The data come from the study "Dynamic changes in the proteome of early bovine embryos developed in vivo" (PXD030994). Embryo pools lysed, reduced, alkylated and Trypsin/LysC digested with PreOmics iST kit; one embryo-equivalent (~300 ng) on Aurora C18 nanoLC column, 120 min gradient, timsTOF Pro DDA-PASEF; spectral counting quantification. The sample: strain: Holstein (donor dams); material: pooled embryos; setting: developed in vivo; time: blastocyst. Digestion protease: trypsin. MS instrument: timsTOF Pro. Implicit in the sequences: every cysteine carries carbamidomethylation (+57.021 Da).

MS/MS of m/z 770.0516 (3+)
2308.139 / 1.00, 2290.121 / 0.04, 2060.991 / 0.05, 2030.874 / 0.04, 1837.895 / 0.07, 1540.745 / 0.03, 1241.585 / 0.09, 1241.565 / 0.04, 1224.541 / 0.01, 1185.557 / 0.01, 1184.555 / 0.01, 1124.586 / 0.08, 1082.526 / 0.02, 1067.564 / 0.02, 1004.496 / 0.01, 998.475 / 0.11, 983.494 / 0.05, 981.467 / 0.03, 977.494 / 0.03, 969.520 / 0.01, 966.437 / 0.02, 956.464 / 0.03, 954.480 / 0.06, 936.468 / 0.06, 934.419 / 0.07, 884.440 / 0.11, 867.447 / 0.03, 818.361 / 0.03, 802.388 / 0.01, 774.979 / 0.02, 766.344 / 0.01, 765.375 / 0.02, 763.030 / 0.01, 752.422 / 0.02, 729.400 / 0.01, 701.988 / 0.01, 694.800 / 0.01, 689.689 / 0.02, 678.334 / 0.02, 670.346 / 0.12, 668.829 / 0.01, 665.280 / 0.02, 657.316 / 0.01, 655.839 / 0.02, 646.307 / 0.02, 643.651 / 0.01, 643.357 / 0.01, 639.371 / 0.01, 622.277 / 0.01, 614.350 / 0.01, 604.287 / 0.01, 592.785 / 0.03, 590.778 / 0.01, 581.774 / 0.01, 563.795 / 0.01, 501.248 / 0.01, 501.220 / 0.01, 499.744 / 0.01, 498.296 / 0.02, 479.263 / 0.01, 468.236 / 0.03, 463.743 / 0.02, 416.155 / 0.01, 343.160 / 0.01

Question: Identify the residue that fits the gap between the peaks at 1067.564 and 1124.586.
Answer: They sit 57.022 apart, and that matches glycine (G) (residue mass 57.021).

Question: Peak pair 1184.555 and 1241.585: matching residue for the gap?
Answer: The peaks are 57.030 apart, matching glycine (G) with residue mass 57.021.

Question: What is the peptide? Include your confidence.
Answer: DQVKPIADSLGWNDVGDHLTK
Estimated confidence: 99%

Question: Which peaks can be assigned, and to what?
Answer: precursor = 2308.139; y6 = 670.346; y8 = 884.440; y9 = 998.475; y11 = 1241.585; b11 = 1124.586; y17 = 1837.895; b9 = 954.480; b9-18 = 936.468; b19 = 2060.991; y18^2+ = 983.494; y10^2+ = 592.785; b8 = 867.447; y9-17 = 981.467; b10 = 1067.564; b12^2+ = 655.839; y4 = 498.296; b7 = 752.422; b3 = 343.160; internal WND = 416.155; y10 isotope = 1185.557; y11-17 = 1224.541; y10 = 1184.555; y9^2+ = 499.744; y12-18^2+ = 668.829

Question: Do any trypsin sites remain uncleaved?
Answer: It has none.

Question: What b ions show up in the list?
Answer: b3, b7, b8, b9, b10, b11, b12 and b19.